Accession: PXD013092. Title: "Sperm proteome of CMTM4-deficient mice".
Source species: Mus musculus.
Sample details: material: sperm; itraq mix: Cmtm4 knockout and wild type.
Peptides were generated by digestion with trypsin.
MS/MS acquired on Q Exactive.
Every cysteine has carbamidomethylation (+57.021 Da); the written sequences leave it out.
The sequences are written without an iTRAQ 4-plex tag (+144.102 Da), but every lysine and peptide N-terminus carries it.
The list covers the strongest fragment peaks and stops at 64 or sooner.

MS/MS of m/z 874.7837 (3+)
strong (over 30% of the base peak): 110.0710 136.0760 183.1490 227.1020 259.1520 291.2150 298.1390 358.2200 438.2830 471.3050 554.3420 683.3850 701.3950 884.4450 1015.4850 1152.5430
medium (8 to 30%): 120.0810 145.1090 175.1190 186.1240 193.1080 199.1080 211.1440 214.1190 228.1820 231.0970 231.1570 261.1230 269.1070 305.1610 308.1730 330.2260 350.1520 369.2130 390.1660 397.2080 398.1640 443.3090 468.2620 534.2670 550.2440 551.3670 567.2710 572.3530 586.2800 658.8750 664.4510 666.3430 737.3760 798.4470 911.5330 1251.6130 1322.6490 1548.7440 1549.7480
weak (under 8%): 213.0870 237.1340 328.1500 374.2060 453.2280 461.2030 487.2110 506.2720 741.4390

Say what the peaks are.
b2	358.2200
b5	701.3950
b1	259.1520
b3	471.3050
y7	884.4450
imm. Y	136.0760
y8	1015.4850
imm. H	110.0710
int PEA	298.1390
b4-H2O	554.3420
int EP	227.1020
y9	1152.5430
b5-H2O	683.3850
int PI-CO	183.1490
y1	175.1190
y13 13C	1549.7480
tag ion	145.1090
y13	1548.7440
int PI	211.1440
a2	330.2260
y6	737.3760
b7	911.5330
b6	798.4470
b4	572.3530
int HM	269.1070
imm. F	120.0810
int EP-CO	199.1080
a3	443.3090
int PEAV	397.2080
int VN	214.1190
y10	1251.6130
int TE	231.0970
int VN-CO	186.1240
int PEAVH	534.2670
y4-NH3	550.2440
int AVH	308.1730
a1	231.1570
int MFA	350.1520
y4	567.2710
y5	666.3430
y11	1322.6490
y2-NH3	305.1610
int YPE	390.1660
int YP	261.1230
int HMFA	487.2110
int VH	237.1340
int PIY	374.2060
int TEP	328.1500
y3	453.2280
int TE-H2O	213.0870
int YPEA	461.2030

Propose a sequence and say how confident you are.
NVITEPIYPEAVHMFAVNMFR
Confidence: 0.99

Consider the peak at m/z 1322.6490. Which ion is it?
The ion at m/z 1322.6490 is y11, corresponding to the last 11 residues (AVHMFAVNMFR), charge 1+.

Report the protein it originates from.
Serine/threonine-protein phosphatase 2A 56 kDa regulatory subunit gamma isoform (Ppp2r5c, Q60996), residues 85 to 105.

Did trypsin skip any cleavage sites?
No missed sites.